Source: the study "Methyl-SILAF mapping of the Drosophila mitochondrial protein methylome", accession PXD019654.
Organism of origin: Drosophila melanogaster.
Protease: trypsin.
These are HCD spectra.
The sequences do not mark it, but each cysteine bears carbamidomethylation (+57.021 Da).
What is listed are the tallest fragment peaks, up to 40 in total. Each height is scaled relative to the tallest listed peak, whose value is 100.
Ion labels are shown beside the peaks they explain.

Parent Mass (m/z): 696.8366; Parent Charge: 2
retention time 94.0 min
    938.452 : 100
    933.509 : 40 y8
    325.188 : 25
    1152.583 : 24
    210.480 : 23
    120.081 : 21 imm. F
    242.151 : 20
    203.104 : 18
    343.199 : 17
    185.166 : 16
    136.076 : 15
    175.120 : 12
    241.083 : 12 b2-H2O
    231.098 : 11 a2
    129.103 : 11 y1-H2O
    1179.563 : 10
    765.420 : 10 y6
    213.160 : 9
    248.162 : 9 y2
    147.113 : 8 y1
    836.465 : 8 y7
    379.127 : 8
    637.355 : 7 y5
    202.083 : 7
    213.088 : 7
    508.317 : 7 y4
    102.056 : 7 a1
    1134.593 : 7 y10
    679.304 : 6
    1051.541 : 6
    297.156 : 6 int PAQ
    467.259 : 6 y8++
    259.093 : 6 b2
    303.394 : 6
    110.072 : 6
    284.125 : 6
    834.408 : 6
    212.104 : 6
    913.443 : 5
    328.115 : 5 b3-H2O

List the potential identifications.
{"EESNPAQEFLTK": "99%"}

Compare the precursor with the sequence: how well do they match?
The calculated m/z comes out at 696.8357, for an error of +1.3 ppm.